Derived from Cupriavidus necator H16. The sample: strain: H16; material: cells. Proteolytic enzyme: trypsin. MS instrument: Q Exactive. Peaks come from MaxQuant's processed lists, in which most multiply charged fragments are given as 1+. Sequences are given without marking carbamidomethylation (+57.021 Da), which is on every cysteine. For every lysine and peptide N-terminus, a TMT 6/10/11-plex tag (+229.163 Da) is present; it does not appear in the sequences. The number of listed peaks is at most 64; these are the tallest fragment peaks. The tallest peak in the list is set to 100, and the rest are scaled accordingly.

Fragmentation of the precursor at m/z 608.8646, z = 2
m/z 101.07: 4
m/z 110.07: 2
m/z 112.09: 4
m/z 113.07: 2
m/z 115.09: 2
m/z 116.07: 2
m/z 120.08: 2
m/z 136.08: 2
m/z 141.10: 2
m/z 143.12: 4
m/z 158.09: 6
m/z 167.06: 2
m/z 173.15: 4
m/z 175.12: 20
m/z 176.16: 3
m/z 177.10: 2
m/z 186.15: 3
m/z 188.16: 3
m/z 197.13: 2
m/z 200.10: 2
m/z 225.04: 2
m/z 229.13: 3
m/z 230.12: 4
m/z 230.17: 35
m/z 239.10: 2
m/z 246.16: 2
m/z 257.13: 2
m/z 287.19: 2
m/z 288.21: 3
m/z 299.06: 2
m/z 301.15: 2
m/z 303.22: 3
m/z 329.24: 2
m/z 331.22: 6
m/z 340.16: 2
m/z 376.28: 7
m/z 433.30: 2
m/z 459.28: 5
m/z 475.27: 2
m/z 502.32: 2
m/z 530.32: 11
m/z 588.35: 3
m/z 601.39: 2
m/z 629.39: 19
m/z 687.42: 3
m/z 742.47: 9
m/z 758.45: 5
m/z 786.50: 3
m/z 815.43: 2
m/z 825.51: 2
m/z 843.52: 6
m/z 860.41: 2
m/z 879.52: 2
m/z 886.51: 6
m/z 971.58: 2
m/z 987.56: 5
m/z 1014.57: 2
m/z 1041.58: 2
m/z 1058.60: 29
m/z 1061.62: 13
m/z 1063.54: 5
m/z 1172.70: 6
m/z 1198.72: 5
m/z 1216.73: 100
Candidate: TQAVITQAR (prob. 0.99)
Share of listed intensity explained: 65%
Bond coverage: 8 of 8
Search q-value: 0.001
Source protein: DUF541 domain-containing protein (H16_A2977, Q0K7G8)
Residues: 70-78
Observed mass: 1215.715 Da
Ions assigned: imm Q at 101.07, imm R-NH3 at 112.09, y1-NH3 at 158.09, y1 at 175.12, y2-NH3 at 229.13, cleaved tag at 230.17, y2 at 246.16, internal TQA at 301.15, a1 at 303.22, b1 at 331.22, b2 at 459.28, y4 at 475.27, a3 at 502.32, b3 at 530.32, y5 at 588.35, a4 at 601.39, b4 at 629.39, y6 at 687.42, b5 at 742.47, y7 at 758.45, b6-H2O at 825.51, b6 at 843.52, y8 at 886.51, b7 at 971.58, precursor at 1216.73